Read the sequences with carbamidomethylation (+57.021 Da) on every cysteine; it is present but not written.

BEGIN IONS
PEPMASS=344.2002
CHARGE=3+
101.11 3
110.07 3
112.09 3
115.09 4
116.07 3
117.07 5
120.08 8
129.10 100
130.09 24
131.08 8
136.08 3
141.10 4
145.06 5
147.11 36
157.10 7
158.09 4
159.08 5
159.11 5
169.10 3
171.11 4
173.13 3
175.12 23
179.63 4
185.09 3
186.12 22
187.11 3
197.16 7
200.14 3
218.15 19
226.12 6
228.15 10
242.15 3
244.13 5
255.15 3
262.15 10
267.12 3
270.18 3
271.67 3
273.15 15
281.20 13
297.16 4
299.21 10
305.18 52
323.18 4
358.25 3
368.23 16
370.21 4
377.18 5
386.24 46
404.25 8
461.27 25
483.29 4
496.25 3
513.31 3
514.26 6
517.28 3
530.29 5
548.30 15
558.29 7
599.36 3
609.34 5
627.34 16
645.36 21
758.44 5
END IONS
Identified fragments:
mz,ion
147.11,y1
218.15,y2
305.18,y3
404.25,y4
461.27,y5
548.30,y6
645.36,y7
323.18,y7^2
758.44,y8
145.06,b2
273.15,b3
386.24,b4
483.29,b5
242.15,b5^2
627.34,b7
129.10,y1-H2O
130.09,y1-NH3
200.14,y2-H2O
530.29,y6-H2O
255.15,b3-H2O
368.23,b4-H2O
609.34,b7-H2O
117.07,a2
358.25,a4
131.08,SA-CO internal
157.10,GV internal
159.08,SA internal
159.11,VS-CO internal
169.10,VS-H2O internal
185.09,PS internal
186.12,GK internal
187.11,VS internal
226.12,SGV-H2O internal
244.13,SGV internal
299.21,GKL internal
101.11,K immonium
Call: SGKLPSGVSAK (prob. 99%)
Chemical formula: C44H79N13O15
Precursor error: -3.0 ppm
Share of listed intensity explained: 77%
Cleavages seen: 9 of 10
Source protein: RRP12-like protein (Rrp12, Q6P5B0)
Position in protein: 4-14
Organism: Mus musculus

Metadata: Species sampled: Mus musculus. Cleaved with trypsin. MS/MS acquired on Q Exactive.